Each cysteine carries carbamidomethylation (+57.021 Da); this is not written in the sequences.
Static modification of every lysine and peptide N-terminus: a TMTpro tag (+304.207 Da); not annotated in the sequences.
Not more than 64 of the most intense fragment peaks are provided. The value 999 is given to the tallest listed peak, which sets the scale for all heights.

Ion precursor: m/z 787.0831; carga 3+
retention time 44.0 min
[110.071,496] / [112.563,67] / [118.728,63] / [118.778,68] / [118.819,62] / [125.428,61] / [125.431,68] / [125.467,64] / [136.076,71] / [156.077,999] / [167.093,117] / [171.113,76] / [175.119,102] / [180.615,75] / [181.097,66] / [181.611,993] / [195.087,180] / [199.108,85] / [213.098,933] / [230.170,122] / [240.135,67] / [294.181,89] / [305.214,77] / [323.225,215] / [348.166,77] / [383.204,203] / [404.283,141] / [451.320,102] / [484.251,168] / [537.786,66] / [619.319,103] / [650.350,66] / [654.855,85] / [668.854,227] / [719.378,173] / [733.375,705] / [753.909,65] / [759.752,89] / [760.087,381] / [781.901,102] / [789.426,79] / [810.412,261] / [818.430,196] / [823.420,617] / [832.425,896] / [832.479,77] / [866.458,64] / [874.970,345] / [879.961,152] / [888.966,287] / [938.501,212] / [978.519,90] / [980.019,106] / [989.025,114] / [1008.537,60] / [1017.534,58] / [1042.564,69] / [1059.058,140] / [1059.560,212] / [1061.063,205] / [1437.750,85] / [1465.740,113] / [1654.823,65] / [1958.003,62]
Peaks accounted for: 156.077: y1, 213.098: y2, 383.204: y4, 484.251: y5, 404.283: b1, 650.350: b3, 537.786: b7^2, 619.319: b8^2, 668.854: b9^2, 1465.740: b10, 733.375: b10^2, 781.901: b11^2, 832.425: b12^2, 888.966: b13^2, 938.501: b14^2, 989.025: b15^2, 1017.534: b16^2, 195.087: y2-18, 789.426: b4-17, 823.420: b12-18^2, 879.961: b13-18^2, 980.019: b15-18^2, 1008.537: b16-18^2, 1437.750: a10, 171.113: int. GL, 181.097: int. PT-18, 199.108: int. PT, 110.071: immonium H, 136.076: immonium Y, 305.214: cleaved tag
Peptide candidates:
  VMDRPGNYVEPTIVTGLGH, probability 0.99
Mods: only the fixed ones
Elemental formula: C98[13C]7H168N26[15N]2O31S
Calculated monoisotopic mass: 2358.2327 Da
Precursor mass error: -2.2 ppm
Share of listed intensity explained: 60%
Measured neutral mass: 2358.227 Da
Residues the ladder does not order: M2-D3, R4-N7

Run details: This one is from Homo sapiens. Experimental condition: material: Merkel cell carcinoma cells. Protein cleavage by trypsin. These are HCD spectra acquired on Orbitrap Eclipse.